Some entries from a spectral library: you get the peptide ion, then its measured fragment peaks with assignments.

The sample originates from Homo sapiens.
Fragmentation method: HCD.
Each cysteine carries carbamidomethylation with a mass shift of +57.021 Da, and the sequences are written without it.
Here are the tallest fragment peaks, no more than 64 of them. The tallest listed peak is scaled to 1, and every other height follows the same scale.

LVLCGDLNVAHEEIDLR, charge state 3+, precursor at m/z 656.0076
136.08;0.05
147.11;0.04
175.12;0.14 = y_1
183.15;0.03
185.16;0.86 = a_2
185.18;0.04
199.11;0.03
201.12;0.03
211.14;0.03
213.16;0.53 = b_2
227.10;0.04
229.15;0.03
244.14;0.03
244.17;0.33
246.13;0.05 = internal-LC-CO
257.10;0.04
271.18;0.04 = y_2-NH3
274.12;0.12 = internal-LC
288.20;1.00 = y_2
326.25;0.03 = b_3
333.09;0.16 = internal-CGD
359.19;0.03
403.23;0.04 = y_3
416.61;0.03
440.25;0.04
446.17;0.06 = internal-LCGD
457.21;0.04
486.80;0.03
501.79;0.03
516.31;0.05 = y_4
541.79;0.03
560.21;0.05
598.83;0.18
642.26;0.04
645.35;0.12 = y_5
682.36;0.06
712.36;0.04 = y_12(2+)
740.87;0.34 = y_13(2+)
747.31;0.04
774.41;0.21 = y_6
799.46;0.06
812.38;0.06 = y_14-NH3(2+)
820.89;0.49 = y_14(2+)
868.41;0.04
877.43;0.46 = y_15(2+)
878.44;0.18
879.48;0.14
911.45;0.38 = y_7
927.47;0.04
982.49;0.52 = y_8
992.48;0.06
993.51;0.04
1040.62;0.04
1066.56;0.03
1081.57;0.12 = y_9
1099.60;0.05
1178.61;0.04
1193.53;0.05
1195.61;0.15 = y_10
1308.68;0.05 = y_11
1353.57;0.16
1388.59;0.04
1466.64;0.12
1480.73;0.05 = y_13
Reliability: very strong, 99%

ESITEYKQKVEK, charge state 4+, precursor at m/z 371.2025
116.07;0.03
126.06;0.40
129.10;0.75 = y_1-H2O
130.09;0.17 = y_1-NH3
136.08;0.30 = imm Y
140.07;0.04
147.11;0.24 = y_1
154.05;0.10
155.12;0.08
169.13;0.03
171.08;0.38
173.13;1.00 = internal-SI-CO
183.11;0.03 = internal-SI-H2O
185.09;0.14
187.15;0.11 = internal-IT-CO
197.13;0.08 = internal-IT-H2O
199.07;0.17 = b_2-H2O
201.12;0.13 = internal-SI
203.10;0.42 = internal-TE-CO
213.00;0.04
213.09;0.08 = internal-TE-H2O
215.14;0.04 = internal-IT
231.10;0.33 = internal-TE
240.13;0.08
258.14;0.11 = y_2-H2O
266.15;0.09
276.16;0.14 = y_2
284.16;0.08
292.17;0.11 = internal-YK
307.68;0.07 = y_5-NH3(2+)
308.19;0.14 = y_7(3+)
310.18;0.11
321.69;0.28
339.52;0.03
345.19;0.34
366.87;0.05
367.20;0.07
375.22;0.10 = y_3
378.88;0.26
380.24;0.18 = y_6(2+)
384.88;0.69 = y_9(3+)
395.20;0.04
413.20;0.04 = b_4-H2O
420.23;0.03
452.76;0.04 = y_7-H2O(2+)
453.26;0.10 = y_7-NH3(2+)
461.77;0.86 = y_7(2+)
503.32;0.10 = y_4
503.77;0.04
508.78;0.05
517.29;0.39 = y_8-H2O(2+)
526.29;0.24 = y_8(2+)
540.27;0.24
567.81;0.05 = y_9-H2O(2+)
576.82;0.97 = y_9(2+)
581.81;0.05
613.37;0.09 = y_5-H2O
614.35;0.08 = y_5-NH3
631.38;0.20 = y_5
759.47;0.12 = y_6
776.43;0.09
778.42;0.03
877.47;0.03
922.54;0.04 = y_7
Reliability: very strong, 99%